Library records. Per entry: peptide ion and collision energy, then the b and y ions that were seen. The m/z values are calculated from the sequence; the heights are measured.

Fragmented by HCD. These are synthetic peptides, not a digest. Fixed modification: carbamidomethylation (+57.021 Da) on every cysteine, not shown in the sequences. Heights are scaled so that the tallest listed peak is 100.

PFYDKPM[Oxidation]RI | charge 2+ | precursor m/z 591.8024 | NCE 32
245.128 <100> b2
288.203 <6> y2
408.192 <18> b3
469.742 <21> y7²⁺
523.219 <36> b4
526.255 <8> b8²⁺
532.291 <77> y4
543.276 <47> y8²⁺
651.314 <13> b5
660.386 <55> y5
775.413 <40> y6
938.476 <82> y7
1085.545 <30> y8

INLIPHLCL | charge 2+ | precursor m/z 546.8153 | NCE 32
132.102 <3> y1
228.134 <55> b2
292.133 <6> y2
341.218 <24> b3
405.217 <7> y3
542.276 <15> y4
639.328 <100> y5
688.414 <3> b6
752.412 <23> y6
865.496 <11> y7
979.539 <14> y8

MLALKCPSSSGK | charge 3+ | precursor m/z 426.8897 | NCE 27
147.113 <10> y1
204.134 <3> y2
245.132 <21> b2
281.645 <4> y6²⁺
291.166 <4> y3
316.169 <5> b3
361.661 <1> y7²⁺
378.198 <7> y4
425.708 <36> y8²⁺
465.230 <5> y5
482.250 <24> y9²⁺
517.769 <100> y10²⁺
562.283 <45> y6
574.311 <60> y11²⁺
722.314 <48> y7
850.409 <22> y8
963.493 <5> y9

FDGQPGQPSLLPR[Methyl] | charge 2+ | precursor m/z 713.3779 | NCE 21
263.103 <7> b2
286.187 <9> y2
320.124 <2> b3
399.271 <5> y3
448.183 <53> b4
489.790 <24> y9²⁺
545.235 <4> b5
553.819 <2> y10²⁺
582.330 <8> y11²⁺
602.257 <1> b6
696.440 <56> y6
730.315 <30> b7
881.520 <4> y8
978.573 <100> y9
1027.484 <2> b10
1140.568 <5> b11

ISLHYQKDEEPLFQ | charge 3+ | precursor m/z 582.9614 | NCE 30
147.076 <100> y1
201.123 <4> b2
294.145 <41> y2
451.266 <13> b4
493.259 <2> b8²⁺
504.282 <4> y4
557.780 <4> b9²⁺
622.301 <14> b10²⁺
670.828 <33> b11²⁺
727.370 <48> b12²⁺
742.388 <11> b6
800.904 <13> b13²⁺
870.483 <3> b7
985.510 <4> b8
1114.553 <3> b9
1243.595 <9> b10

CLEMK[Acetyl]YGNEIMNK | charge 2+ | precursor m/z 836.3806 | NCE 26
147.113 <11> y1
261.156 <34> y2
274.122 <66> b2
392.196 <32> y3
403.165 <75> b3
534.205 <14> b4
704.311 <13> b5
805.387 <64> y7
968.451 <100> y8
1138.556 <70> y9
1269.597 <48> y10
1398.639 <45> y11

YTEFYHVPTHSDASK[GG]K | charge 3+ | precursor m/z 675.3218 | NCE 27
147.113 <12> y1
265.118 <39> b2
389.251 <5> y2
394.161 <10> b3
443.723 <21> y7²⁺
476.283 <8> y3
541.229 <6> b4
542.773 <53> y9²⁺
547.320 <18> y4
592.307 <28> y10²⁺
638.293 <10> b10²⁺
660.836 <48> y11²⁺
662.347 <19> y5
681.809 <7> b11²⁺
742.368 <46> y12²⁺
749.379 <54> y6
815.902 <53> y13²⁺
841.352 <17> b6
880.424 <85> y14²⁺
930.947 <53> y15²⁺
940.420 <22> b7
1084.538 <100> y9
1183.607 <15> y10

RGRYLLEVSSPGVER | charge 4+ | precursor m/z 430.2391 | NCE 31
175.119 <23> y1
279.156 <79> y5²⁺
304.162 <12> y2
322.672 <2> y6²⁺
323.693 <3> b5²⁺
358.873 <1> b9³⁺
380.235 <13> b6²⁺
403.230 <15> y3
444.756 <98> b7²⁺
460.251 <100> y4
494.290 <32> b8²⁺
537.806 <38> b9²⁺
557.304 <70> y5
581.322 <33> b10²⁺
644.336 <7> y6
658.359 <4> b12²⁺
731.368 <2> y7

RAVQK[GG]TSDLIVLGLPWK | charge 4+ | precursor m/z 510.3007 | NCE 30
147.113 <8> y1
215.626 <3> y3²⁺
327.214 <12> b3
333.192 <8> y2
357.221 <7> y6²⁺
406.755 <3> y7²⁺
430.245 <70> y3
455.272 <19> b4
500.762 <14> b8²⁺
557.304 <62> b9²⁺
600.350 <100> y5
613.846 <46> b10²⁺
663.380 <15> b11²⁺
697.410 <6> b5
713.434 <57> y6
798.458 <6> b6
812.503 <28> y7
885.490 <4> b7
1000.517 <9> b8
1113.601 <6> b9

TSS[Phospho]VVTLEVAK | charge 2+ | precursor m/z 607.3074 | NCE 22
147.113 <7> y1
189.087 <35> b2
218.150 <11> y2
317.218 <12> y3
356.085 <8> b3
380.234 <10> y7²⁺
446.261 <23> y4
455.154 <5> b4
513.268 <4> y9²⁺
554.222 <16> b5
556.784 <11> y10²⁺
559.345 <18> y5
655.270 <2> b6
660.393 <90> y6
759.461 <100> y7
768.354 <4> b7
858.529 <18> y8
897.396 <3> b8
1025.528 <50> y9
1112.560 <3> y10

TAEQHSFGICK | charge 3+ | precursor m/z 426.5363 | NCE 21
147.113 <3> y1
173.092 <28> b2
284.130 <3> b5²⁺
302.135 <2> b3
307.143 <6> y2
327.646 <2> b6²⁺
424.708 <8> y7²⁺
477.249 <9> y4
488.737 <8> y8²⁺
553.258 <100> y9²⁺
588.777 <88> y10²⁺
624.317 <7> y5
711.349 <10> y6
848.408 <7> y7

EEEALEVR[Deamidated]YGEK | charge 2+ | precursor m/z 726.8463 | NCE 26
147.113 <8> y1
259.092 <32> b2
276.155 <4> y2
333.177 <27> y3
388.135 <23> b3
459.172 <22> b4
496.240 <47> y4
497.764 <5> y8²⁺
533.282 <2> y9²⁺
572.256 <13> b5
597.804 <3> y10²⁺
653.325 <41> y5
701.299 <12> b6
752.394 <58> y6
800.367 <8> b7
881.436 <100> y7
994.520 <57> y8
1065.557 <30> y9
1194.600 <20> y10

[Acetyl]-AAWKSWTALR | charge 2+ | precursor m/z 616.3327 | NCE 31
175.119 <14> y1
185.092 <6> b2
288.203 <3> y2
359.240 <7> y3
371.171 <16> b3
431.251 <29> y7²⁺
460.288 <13> y4
499.266 <1> b4
524.290 <24> y8²⁺
559.809 <21> y9²⁺
586.298 <7> b5
646.367 <24> y5
733.399 <100> y6
861.494 <48> y7
1047.573 <8> y8
1118.611 <1> y9

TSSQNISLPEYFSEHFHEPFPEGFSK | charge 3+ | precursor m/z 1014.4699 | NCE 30
147.113 <3> y1
189.087 <11> b2
234.145 <7> y2
381.213 <2> y3
404.178 <5> b4
438.235 <18> y4
518.221 <13> b5
567.277 <2> y5
631.305 <12> b6
664.330 <48> y6
729.844 <2> y12²⁺
837.881 <3> y14²⁺
908.451 <44> y8
911.415 <6> y15²⁺
992.947 <14> y16²⁺
1037.494 <16> y9
1057.468 <3> y17²⁺
1105.995 <100> y18²⁺
1162.537 <13> y19²⁺
1174.553 <19> y10
1206.053 <49> y20²⁺
1262.595 <10> y21²⁺
1319.616 <8> y22²⁺
1321.621 <8> y11
1458.680 <8> y12
1674.755 <3> y14